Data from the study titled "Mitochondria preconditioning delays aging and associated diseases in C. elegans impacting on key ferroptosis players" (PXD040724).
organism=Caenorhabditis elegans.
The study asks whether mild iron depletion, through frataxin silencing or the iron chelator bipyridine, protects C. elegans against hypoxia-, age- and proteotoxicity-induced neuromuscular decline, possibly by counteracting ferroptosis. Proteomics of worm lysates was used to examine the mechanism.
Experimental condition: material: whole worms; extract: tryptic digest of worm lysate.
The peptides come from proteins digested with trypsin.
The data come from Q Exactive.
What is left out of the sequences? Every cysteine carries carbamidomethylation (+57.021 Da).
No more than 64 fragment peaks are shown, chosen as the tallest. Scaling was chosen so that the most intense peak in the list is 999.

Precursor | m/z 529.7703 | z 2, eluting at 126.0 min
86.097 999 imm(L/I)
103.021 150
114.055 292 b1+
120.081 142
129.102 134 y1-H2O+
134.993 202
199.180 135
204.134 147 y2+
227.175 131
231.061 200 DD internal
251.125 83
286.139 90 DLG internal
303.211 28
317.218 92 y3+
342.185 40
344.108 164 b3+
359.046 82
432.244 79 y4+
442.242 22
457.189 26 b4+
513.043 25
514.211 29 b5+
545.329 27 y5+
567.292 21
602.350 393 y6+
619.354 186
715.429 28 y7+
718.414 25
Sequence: (+42.01)-ADDLGLDLGK
Reliability: 0.99
Runners-up: none found
PTMs: acetylation on the N-terminus
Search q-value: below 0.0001
Protein match: Eukaryotic translation initiation factor 2 subunit 2 (eif-2beta, Q21230)
Neutral mass: 1057.526 Da
Residues whose order the peaks leave open: G9-K10